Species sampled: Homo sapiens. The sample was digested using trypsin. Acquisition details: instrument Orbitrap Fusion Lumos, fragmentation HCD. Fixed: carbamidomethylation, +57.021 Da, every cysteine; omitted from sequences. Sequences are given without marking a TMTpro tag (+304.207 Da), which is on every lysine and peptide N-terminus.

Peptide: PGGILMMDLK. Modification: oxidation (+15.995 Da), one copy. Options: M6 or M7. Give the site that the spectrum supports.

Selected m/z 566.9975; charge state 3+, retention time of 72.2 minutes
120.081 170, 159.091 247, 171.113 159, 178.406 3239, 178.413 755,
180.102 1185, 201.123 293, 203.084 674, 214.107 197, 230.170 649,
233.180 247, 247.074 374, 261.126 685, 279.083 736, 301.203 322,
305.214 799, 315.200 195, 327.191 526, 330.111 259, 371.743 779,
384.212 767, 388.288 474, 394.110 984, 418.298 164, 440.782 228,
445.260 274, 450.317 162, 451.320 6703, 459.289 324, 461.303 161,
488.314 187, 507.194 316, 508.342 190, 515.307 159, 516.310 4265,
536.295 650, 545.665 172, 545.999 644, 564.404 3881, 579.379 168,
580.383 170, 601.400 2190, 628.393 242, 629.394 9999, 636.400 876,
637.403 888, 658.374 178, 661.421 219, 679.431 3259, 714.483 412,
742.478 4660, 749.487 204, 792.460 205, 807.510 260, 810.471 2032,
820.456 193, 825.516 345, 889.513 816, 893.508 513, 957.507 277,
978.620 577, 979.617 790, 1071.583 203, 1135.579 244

So it is M6: PGGILM[Oxidation]MDLK. y4+ at 810.471 and b6+ at 889.513 can be matched with the modification on M6, but not with it on M7.

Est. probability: 99%
Annotation:
mz,ion
171.113,int(GI)
247.074,int(MD)
261.126,int(LM[Oxidation])
279.083,int(M[Oxidation]M)
305.214,whole tag
394.110,int(M[Oxidation]MD)
451.320,y1+
459.289,b2+
488.314,a3+
507.194,int(LM[Oxidation]MD)
516.310,b3+
545.665,p-CH4SO+++
564.404,y2+
601.400,a4+
629.394,b4+
661.421,y3-H2O+
679.431,y3+
714.483,a5+
742.478,b5+
792.460,y4-H2O+
810.471,y4+
825.516,b6-CH4SO+
889.513,b6+
893.508,y5-CH4SO+
957.507,y5+
1071.583,b8-CH4SO+
1135.579,b8+